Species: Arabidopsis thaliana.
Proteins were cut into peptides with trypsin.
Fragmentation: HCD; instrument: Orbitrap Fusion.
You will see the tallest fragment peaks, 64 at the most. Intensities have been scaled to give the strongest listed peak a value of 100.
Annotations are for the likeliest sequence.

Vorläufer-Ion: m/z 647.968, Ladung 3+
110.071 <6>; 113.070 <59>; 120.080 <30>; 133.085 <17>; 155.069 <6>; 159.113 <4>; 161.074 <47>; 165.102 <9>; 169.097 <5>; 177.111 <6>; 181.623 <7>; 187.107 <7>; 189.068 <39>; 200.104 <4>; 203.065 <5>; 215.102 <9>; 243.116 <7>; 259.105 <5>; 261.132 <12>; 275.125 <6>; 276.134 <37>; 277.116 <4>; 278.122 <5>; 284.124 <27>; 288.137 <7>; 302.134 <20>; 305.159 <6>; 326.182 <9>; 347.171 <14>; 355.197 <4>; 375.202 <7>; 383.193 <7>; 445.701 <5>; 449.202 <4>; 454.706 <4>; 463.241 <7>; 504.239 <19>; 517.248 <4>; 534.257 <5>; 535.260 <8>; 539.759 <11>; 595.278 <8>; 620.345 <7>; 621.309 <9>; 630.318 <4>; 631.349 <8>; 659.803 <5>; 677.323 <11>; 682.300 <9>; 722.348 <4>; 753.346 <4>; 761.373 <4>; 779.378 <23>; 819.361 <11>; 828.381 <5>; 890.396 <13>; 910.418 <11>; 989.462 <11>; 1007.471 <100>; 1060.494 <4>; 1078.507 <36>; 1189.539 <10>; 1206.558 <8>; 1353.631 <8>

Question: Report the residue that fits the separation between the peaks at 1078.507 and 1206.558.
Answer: The spacing comes out at 128.051. That corresponds to glutamine (Q), residue mass 128.059.

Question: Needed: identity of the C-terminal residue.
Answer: V (valine).

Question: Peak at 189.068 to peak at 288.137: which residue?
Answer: It works out to 99.069, which fits valine (V) (residue mass 99.068).

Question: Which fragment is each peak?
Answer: [(326.182, "y3+"), (463.241, "y4+"), (621.309, "y6+"), (779.378, "y8+"), (910.418, "y9+"), (1007.471, "y10+"), (504.239, "y10++"), (1078.507, "y11+"), (539.759, "y11++"), (1206.558, "y12+"), (1353.631, "y13+"), (677.323, "y13++"), (189.068, "b2+"), (288.137, "b3+"), (761.373, "y8-H2O+"), (989.462, "y10-H2O+"), (1060.494, "y11-H2O+"), (1189.539, "y12-NH3+"), (595.278, "y12-NH3++"), (161.074, "a2+"), (159.113, "internal SV-CO"), (169.097, "internal AP"), (187.107, "internal SV"), (200.104, "internal QA"), (203.065, "internal DS"), (215.102, "internal VD"), (275.125, "internal HH"), (276.134, "internal FQ"), (284.124, "internal VDS-H2O"), (302.134, "internal VDS"), (347.171, "internal FQA"), (375.202, "internal VFQ"), (449.202, "internal DSVF"), (110.071, "imm H"), (120.080, "imm F")]

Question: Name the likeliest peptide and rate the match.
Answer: GMVDSVFQAPMGTGTHHAV
Est. probability: 99%

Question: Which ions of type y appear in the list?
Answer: y3, y4, y6, y8, y9, y10, y11, y12 and y13.

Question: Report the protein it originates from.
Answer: Ribulose bisphosphate carboxylase/oxygenase activase, chloroplastic (RCA, P10896), residues 90 to 108 (other genes whose proteins hold it: 1).

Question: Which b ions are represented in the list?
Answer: b2 and b3.

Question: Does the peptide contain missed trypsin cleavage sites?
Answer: It has none.